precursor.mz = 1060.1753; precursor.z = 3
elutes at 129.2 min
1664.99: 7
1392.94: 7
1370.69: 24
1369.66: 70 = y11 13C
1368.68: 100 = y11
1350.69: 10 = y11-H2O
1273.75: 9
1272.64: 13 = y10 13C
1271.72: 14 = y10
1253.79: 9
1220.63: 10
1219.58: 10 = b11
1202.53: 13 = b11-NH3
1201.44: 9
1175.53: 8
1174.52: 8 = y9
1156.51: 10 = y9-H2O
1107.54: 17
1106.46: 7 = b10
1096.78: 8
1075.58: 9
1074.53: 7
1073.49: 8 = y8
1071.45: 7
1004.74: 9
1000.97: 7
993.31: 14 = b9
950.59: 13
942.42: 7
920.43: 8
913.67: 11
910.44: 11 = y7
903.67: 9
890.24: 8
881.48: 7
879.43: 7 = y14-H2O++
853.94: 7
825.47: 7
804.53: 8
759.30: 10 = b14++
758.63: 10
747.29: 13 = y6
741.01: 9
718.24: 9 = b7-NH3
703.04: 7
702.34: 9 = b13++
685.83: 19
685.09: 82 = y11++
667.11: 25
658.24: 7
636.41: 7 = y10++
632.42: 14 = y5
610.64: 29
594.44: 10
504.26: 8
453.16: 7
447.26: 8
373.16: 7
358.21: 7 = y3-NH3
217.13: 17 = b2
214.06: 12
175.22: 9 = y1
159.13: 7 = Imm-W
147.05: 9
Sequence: SELSGNM[Oxidation]EELILALFM[Oxidation]PPTYYDAWSLR
How sure: almost certain
Other candidates: nothing close
Modified residues: oxidation on M7 and oxidation on M16
Formula: C144H216N32O45S2
Precursor mass error: +0.1 ppm
Explained intensity: 54%
Bonds covered: 14 of 26
Source protein: Annexin A7 (ANXA7, P20073)
Species: Homo sapiens
Stretches of unproven order: S1-E2, L3-E9, L12-A13, F15-M16, A23-L26

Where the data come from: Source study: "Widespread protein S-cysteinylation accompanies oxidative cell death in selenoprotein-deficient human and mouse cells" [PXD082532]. Organisms in this study: Homo sapiens and Mus musculus. The sample: extract: in-gel tryptic digest. Digestion of the proteins employed trypsin. Fragment spectra were generated by HCD and measured on Orbitrap Fusion Lumos. Fragment masses are of low resolution, good to about 0.5 m/z.